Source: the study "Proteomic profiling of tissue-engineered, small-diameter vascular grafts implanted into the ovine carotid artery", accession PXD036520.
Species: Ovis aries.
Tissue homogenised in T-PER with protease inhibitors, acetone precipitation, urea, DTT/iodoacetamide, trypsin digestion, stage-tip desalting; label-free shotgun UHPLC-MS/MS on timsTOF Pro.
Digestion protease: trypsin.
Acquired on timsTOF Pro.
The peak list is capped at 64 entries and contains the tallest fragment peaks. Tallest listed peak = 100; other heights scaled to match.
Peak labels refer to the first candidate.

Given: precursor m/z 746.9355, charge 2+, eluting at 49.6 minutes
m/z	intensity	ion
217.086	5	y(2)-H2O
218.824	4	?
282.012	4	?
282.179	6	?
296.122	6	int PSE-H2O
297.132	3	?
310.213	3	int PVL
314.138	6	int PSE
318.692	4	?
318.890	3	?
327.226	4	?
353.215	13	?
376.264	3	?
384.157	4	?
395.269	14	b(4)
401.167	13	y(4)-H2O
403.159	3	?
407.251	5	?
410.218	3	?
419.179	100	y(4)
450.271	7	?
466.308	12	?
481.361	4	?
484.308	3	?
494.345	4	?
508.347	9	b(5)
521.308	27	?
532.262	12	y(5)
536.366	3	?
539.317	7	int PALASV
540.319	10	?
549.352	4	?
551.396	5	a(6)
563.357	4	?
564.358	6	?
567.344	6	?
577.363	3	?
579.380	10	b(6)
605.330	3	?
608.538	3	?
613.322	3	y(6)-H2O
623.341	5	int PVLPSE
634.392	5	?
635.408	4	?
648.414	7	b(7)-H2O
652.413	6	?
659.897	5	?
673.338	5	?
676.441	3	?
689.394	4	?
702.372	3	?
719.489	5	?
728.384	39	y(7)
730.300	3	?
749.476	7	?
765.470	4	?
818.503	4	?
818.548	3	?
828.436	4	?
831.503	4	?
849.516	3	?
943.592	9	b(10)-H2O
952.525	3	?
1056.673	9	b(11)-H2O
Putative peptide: LLPALASVPVLPSES (good)
Chemical formula: C69H117N15O21
Calculated mass: 1491.8548 Da
Residues the ladder does not order: L1-A4, S7-V8, P9-V10, P12-S15